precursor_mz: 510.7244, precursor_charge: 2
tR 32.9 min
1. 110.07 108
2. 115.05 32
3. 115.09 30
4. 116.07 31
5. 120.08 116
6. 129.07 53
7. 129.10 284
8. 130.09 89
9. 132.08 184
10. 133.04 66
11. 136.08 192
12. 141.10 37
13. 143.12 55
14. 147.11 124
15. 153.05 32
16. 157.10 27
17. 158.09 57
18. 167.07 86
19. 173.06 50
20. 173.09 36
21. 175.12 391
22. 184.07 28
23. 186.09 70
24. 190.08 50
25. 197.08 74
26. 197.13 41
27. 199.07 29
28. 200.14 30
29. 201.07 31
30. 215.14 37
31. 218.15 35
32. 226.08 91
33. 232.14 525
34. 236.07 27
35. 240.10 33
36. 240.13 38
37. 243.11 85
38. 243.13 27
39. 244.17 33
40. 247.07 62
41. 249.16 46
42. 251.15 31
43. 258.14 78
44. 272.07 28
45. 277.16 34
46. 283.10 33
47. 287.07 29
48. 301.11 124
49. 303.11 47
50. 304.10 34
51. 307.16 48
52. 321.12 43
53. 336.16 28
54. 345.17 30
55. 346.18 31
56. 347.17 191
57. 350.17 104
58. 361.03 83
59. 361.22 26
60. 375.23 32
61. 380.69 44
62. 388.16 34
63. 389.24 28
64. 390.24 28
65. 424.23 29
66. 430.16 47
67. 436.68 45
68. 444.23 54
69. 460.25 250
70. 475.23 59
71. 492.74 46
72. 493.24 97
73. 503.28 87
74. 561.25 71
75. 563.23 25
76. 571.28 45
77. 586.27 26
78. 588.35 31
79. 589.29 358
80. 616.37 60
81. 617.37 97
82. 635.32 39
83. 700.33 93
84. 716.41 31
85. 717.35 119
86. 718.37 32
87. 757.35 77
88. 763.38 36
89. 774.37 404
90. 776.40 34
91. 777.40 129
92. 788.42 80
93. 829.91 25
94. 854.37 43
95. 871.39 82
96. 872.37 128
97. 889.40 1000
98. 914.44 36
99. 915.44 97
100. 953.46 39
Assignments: 175.12 y_1+ +R, 232.14 y_2+ +G, 347.17 y_3+ +D, 460.25 y_4+ +L, 589.29 y_5+ +E, 717.35 y_6+ +Q, 774.37 y_7+ +G, 889.40 y_8+ +N(+0.98), 247.07 b_2+ +MN(+0.98), 304.10 b_3+ +G, 158.09 y_1-NH3+, 571.28 y_5-H2O+, 700.33 y_6-NH3+, 350.17 y_6-H2O++, 757.35 y_7-NH3+, 871.39 y_8-H2O+, 872.37 y_8-NH3+, 287.07 b_3-NH3+, 173.06 internal N(+0.98)G, 186.09 internal GQ, 215.14 internal EL-CO, 243.13 internal EL, 301.11 internal N(+0.98)GQ, 430.16 internal N(+0.98)GQE
Peptide candidates: {"MN(+0.98)GQELDGR": "99%"}
Chemical formula: C39H65N13O17S; Explained intensity: 50%; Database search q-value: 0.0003; Observed mass: 1019.434 Da; Order not fixed by the main ion series: none

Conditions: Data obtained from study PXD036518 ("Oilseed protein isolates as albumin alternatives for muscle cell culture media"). Sample conditions: organism: Brassica napus; material: rapeseed protein isolate; extract: alkaline extraction, acid precipitation, soluble at pH 7.2, ultrafiltration 3 kDa. Protease for the digest: trypsin. Acquisition details: instrument Orbitrap Exploris 480, fragmentation HCD.